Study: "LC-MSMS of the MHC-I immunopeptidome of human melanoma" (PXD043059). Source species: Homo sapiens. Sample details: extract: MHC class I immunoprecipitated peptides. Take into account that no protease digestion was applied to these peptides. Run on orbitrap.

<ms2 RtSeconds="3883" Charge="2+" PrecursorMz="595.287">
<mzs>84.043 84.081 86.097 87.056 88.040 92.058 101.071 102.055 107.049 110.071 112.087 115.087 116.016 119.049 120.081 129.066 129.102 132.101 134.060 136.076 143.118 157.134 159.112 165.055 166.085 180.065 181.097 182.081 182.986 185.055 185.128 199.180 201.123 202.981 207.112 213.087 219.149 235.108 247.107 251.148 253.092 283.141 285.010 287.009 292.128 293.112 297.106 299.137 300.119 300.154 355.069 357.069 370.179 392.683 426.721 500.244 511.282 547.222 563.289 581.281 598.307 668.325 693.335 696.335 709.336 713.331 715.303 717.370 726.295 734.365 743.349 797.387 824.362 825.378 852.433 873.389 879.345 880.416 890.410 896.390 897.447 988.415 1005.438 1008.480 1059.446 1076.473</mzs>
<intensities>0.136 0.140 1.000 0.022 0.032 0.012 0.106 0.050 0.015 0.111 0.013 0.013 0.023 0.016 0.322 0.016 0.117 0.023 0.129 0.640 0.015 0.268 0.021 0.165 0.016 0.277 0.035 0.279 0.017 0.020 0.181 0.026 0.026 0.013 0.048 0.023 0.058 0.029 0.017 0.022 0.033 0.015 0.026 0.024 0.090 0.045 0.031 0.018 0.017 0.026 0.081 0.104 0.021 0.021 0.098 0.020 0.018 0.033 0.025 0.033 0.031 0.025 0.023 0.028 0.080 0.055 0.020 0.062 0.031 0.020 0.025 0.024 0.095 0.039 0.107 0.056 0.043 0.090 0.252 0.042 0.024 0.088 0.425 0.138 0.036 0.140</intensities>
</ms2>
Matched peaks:
mz,ion
182.081,y1 +Y
743.349,y5
890.410,y6 +F
1005.438,y7 +D
1076.473,y8 +A
185.128,b2 +LA
300.154,b3 +D
717.370,b6 +FRN
880.416,b7 +Y
1008.480,b8 +Q
292.128,y2-H2O
293.112,y2-NH3
873.389,y6-NH3
988.415,y7-NH3
1059.446,y8-NH3
157.134,a2
852.433,a7
581.281,internal FRNY
84.043,Q-NH3 immonium
86.097,L/I immonium
87.056,N immonium
88.040,D immonium
101.071,Q immonium
112.087,R-NH3 immonium
120.081,F immonium
136.076,Y immonium
Leading candidate: LADFRNYQY
Match confidence: high, 99%
PTMs: none
Molecular formula: C55H76N14O16
Calculated mass: 1188.5564 Da
Matched intensity: 63%
Protein: Zinc finger FYVE domain-containing protein 9 (ZFYVE9, O95405)
Protein positions: 1110-1118
Measured neutral mass: 1188.559 Da